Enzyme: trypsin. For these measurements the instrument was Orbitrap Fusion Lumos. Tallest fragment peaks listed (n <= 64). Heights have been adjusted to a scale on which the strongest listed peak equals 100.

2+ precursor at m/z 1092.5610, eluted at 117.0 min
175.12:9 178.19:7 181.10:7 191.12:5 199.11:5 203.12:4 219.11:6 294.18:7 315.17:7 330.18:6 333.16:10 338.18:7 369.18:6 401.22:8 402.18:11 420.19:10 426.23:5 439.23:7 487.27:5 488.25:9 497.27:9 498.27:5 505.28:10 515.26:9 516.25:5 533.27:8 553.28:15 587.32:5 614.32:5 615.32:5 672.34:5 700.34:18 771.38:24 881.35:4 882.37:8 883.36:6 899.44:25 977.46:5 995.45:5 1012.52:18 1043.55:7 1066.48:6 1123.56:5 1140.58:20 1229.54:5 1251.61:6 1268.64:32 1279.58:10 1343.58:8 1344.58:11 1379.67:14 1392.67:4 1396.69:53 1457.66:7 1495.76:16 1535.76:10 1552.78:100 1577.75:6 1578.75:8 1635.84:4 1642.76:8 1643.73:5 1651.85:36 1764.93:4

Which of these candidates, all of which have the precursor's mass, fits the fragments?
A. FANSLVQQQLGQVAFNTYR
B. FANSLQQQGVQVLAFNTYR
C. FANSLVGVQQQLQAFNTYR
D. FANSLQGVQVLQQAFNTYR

The answer is C. How many b and y ions match? 13 for A, 12 for B, 19 for C and 14 for D.

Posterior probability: 0.99
Ions assigned: 175.12 [y1] | 191.12 [a2] | 219.11 [b2] | 315.17 [internal-NSL] | 333.16 [b3] | 338.18 [y2] | 402.18 [b4-H2O] | 420.19 [b4] | 439.23 [y3] | 498.27 [internal-QQQL] | 505.28 [a5] | 515.26 [b5-H2O] | 516.25 [b5-NH3] | 533.27 [b5] | 553.28 [y4] | 614.32 [b6-H2O] | 615.32 [b6-NH3] | 672.34 [b7-NH3] | 700.34 [y5] | 771.38 [y6] | 899.44 [y7] | 1012.52 [y8] | 1140.58 [y9] | 1251.61 [y10-NH3] | 1268.64 [y10] | 1379.67 [y11-NH3] | 1396.69 [y11] | 1495.76 [y12] | 1535.76 [y13-NH3] | 1552.78 [y13] | 1651.85 [y14] | 1764.93 [y15]